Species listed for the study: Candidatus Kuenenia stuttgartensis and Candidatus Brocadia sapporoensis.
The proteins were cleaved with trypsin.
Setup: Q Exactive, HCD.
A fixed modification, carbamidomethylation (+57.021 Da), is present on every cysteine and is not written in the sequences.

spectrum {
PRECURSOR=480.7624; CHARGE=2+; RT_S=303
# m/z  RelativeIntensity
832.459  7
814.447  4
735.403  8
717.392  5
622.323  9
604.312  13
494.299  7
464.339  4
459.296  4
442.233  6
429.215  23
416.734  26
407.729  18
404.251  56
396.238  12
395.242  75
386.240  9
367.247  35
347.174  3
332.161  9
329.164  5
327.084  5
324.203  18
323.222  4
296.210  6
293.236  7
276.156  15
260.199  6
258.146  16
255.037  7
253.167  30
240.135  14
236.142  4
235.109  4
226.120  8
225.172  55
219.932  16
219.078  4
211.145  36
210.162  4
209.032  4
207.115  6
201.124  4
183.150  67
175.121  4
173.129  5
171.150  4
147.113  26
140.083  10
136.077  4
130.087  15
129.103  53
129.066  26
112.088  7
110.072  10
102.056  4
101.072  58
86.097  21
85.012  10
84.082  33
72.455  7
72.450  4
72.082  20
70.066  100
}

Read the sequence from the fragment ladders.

The precursor at m/z 480.7624 with charge 2+ has a neutral mass of 959.510 Da.

y ions in order from the C-terminus, measured from water plus a proton (19.018):
y1 147.113: +128.095 = K
y2 276.156: +129.043 = E
y3 404.251: +128.095 = K
y 622.323: +218.072 = a gap (could be A + M(+15.99), or M + S, in either order)
y 735.403: +113.080 = L/I
y 832.459: +97.056 = P
Step from the last y ion to MH+: 128.06 = a gap (could be Q, or A + G, in either order)

From the N-terminus, the b series, with one proton (1.007) as its origin:
b 129.066: +128.059 = a gap (could be Q, or A + G, in either order)
b 226.120: +97.054 = P

Result: [gap 128.059]PL[gap 218.072]KEK, incomplete where a mass is shown. L is written for L/I.

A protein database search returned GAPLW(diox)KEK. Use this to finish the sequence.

128.059: GA, 128.059 by calculation
218.072: W(diox), 218.069 by calculation
Whole peptide: calculated 959.508 Da, measured 959.510.

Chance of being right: 0.90
Labelled peaks: 70.066 = imm P, 84.082 = imm K-NH3, 86.097 = imm L/I, 101.072 = a(2), 102.056 = imm E, 129.066 = b(2), 129.103 = y(1)-H2O, 130.087 = y(1)-NH3, 147.113 = y(1), 183.150 = internal-PL-CO, 211.145 = internal-PL, 226.120 = b(3), 258.146 = y(2)-H2O, 276.156 = y(2), 332.161 = internal-LW(diox), 347.174 = internal-W(diox)K, 386.240 = y(3)-H2O, 404.251 = y(3), 407.729 = y(6)-H2O 2+, 416.734 = y(6) 2+, 429.215 = internal-PLW(diox), 604.312 = y(4)-H2O, 622.323 = y(4), 717.392 = y(5)-H2O, 735.403 = y(5), 814.447 = y(6)-H2O, 832.459 = y(6)